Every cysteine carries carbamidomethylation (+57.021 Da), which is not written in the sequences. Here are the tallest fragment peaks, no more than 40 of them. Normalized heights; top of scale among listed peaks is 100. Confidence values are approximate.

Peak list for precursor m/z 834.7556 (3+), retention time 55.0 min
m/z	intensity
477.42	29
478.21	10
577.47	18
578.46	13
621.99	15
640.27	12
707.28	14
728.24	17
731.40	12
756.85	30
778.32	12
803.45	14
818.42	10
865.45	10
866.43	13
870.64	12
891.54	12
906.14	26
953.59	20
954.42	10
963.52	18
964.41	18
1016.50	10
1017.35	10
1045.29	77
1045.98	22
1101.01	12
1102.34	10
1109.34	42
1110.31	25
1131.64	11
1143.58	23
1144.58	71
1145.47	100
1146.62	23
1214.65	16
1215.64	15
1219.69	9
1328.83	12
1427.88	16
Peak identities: y9 2+ at 477.42, b5 at 577.47, y12 2+ or b12-H2O 2+ at 621.99, y14 2+ at 707.28, y15 2+ at 756.85, y17 2+ at 870.64, y18 2+ at 906.14, y9 at 953.59, y9 13C at 954.42, y19 2+ or a9 at 963.52, y20 2+ at 1045.29, b21 2+ at 1045.98, y21 2+ at 1109.34, b11-H2O at 1143.58, y22 2+ at 1144.58
Best match: TLAQYDADIVAVSSDPATATVTHR, 90%
PTMs: none; Monoisotopic mass: 2501.2398 Da; Precursor error: +2.1 ppm; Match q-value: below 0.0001; Residues the ladder does not order: T1-L2, D8-I9, A11-D15, P16-V21, T22-R24

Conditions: Organism(s): Cutibacterium granulosum DSM 20700. The peptides result from digestion with trypsin. Instrument: Orbitrap Fusion Lumos (fragmentation by CID). Expect fragment mass errors of up to 0.5 m/z.